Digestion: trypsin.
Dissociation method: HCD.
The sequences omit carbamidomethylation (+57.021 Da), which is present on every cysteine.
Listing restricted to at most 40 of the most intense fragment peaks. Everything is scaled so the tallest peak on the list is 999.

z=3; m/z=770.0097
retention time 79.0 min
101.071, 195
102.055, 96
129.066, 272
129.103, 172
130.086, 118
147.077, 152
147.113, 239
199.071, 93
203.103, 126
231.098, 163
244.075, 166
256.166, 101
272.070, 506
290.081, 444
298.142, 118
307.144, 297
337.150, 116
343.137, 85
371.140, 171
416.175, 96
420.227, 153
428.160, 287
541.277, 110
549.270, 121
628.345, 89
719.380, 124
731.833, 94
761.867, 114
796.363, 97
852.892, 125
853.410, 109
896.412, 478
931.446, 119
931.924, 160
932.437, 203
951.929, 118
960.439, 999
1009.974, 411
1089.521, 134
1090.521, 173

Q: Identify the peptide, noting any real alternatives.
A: ECVGASNQNCRTPDAVELCK (prob. 99%)

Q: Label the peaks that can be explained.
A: y_17^2 at 960.439; b_2-H2O at 272.070; y_15^2 at 896.412; b_2 at 290.081; y_18^2 at 1009.974; y_2 at 307.144; b_4-H2O at 428.160; int(GA) at 129.066; y_1 at 147.113; imm. Q at 101.071; y_1-H2O at 129.103; b_3-H2O at 371.140; y_16^2 at 931.924; y_3 at 420.227; y_14^2 at 852.892; y_6 at 719.380; y_4 at 549.270; y_8 at 931.446; y_17-NH3^2 at 951.929; y_1-NH3 at 130.086; a_1 at 102.055

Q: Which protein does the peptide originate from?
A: Acetyl-coenzyme A transporter 1 (SLC33A1, O00400), residues 478 to 497.

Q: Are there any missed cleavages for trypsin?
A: The chain stayed uncut after R11, which makes 1.

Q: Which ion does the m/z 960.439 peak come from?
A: The ion y_17^2 gives the peak at m/z 960.439; it corresponds to the last 17 residues (GASNQNCRTPDAVELCK), charge 2+.

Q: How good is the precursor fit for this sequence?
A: Theoretical m/z = 770.0087, thus error = +1.3 ppm.